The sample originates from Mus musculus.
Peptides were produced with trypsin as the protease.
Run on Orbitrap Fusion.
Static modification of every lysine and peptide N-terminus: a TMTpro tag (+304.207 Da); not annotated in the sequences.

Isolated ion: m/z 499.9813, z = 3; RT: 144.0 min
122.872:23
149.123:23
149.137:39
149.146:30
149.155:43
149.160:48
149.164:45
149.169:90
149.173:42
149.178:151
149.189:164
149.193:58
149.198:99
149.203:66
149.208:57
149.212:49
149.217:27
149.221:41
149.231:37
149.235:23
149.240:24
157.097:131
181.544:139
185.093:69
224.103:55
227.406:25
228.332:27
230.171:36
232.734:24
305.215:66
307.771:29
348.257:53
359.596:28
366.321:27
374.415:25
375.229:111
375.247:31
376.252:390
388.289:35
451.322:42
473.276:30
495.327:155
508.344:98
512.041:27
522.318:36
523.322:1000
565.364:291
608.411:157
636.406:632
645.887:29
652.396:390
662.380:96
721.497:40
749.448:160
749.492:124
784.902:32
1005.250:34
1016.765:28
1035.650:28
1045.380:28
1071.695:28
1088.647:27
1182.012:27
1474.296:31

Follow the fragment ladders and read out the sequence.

Charge 3+ and m/z 499.9813 put the neutral mass of the precursor at 1496.922 Da.

y series from the C-terminal end, starting value H2O + H+ (19.018):
y1 451.322: +432.304 = K(+304.21)
y2 508.344: +57.022 = G
y3 565.364: +57.020 = G
y4 652.396: +87.032 = S
y5 749.448: +97.052 = P
From: last y ion; to: whole peptide (MH+); difference: 748.48 = a gap of unknown composition

Stepping through the b ions from the N-terminus, beginning from a proton (1.007):
b1 376.252: +375.245 = A with the terminal +304.21
b2 523.322: +147.070 = F
b3 636.406: +113.084 = L/I
b4 749.492: +113.086 = L/I

The matching sequence is AFILPSGGK, which has a calculated mass of 1496.921 Da. These steps cannot tell L from I.

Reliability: 99%
Matched peaks:
ion	m/z
b2	523.32
b3	636.41
b1	376.25
y4	652.40
y3	565.36
y5	749.45
a3	608.41
a2	495.33
int. PS-CO	157.10
b4	749.49
y5++	375.23
y2	508.34
int. PS	185.09
intact tag	305.22
a1	348.26
y1	451.32
a4	721.50